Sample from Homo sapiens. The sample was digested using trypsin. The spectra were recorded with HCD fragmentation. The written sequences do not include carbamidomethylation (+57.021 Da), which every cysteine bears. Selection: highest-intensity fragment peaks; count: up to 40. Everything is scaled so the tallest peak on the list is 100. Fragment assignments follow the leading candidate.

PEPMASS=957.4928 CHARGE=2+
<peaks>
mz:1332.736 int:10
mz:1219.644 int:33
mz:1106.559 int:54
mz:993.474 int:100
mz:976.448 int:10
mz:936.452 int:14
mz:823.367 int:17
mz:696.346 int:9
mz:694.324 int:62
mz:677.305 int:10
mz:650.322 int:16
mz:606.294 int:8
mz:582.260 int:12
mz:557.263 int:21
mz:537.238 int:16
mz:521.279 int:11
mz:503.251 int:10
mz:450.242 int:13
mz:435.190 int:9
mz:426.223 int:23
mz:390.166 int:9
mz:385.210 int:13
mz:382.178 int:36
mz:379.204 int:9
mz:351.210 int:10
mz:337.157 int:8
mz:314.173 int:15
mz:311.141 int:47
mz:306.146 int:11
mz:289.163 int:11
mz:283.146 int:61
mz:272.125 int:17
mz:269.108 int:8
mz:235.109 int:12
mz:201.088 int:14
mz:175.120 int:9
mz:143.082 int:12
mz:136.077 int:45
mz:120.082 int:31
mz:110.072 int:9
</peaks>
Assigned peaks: 175.120 y1 +R | 289.163 y2 +N | 426.223 y3 +H | 557.263 y4 +M | 694.324 y5 +H | 823.367 y6 +E | 936.452 y7 +L | 993.474 y8 +G | 1106.559 y9 +L | 1219.644 y10 +I | 1332.736 y11 +I | 311.141 b2 +FY | 382.178 b3 +A | 582.260 b5 +AE | 976.448 y8-NH3 | 283.146 a2 | 143.082 internal AA | 201.088 internal AE | 235.109 internal YA | 269.108 internal HM | 272.125 internal AAE | 306.146 internal YAA | 314.173 internal AEI | 385.210 internal AAEI | 435.190 internal YAAE | 110.072 imm. H | 120.082 imm. F | 136.077 imm. Y
Possible peptides:
1. FYAAEIILGLEHMHNR (confidence 0.99)
Formula: C87H132N24O23S; Calculated monoisotopic mass: 1912.9618 Da; From protein: Beta-adrenergic receptor kinase 1 (GRK2, P25098); Precursor neutral mass: 1912.971 Da; Order not shown by the fragments: F1-Y2, A4-E5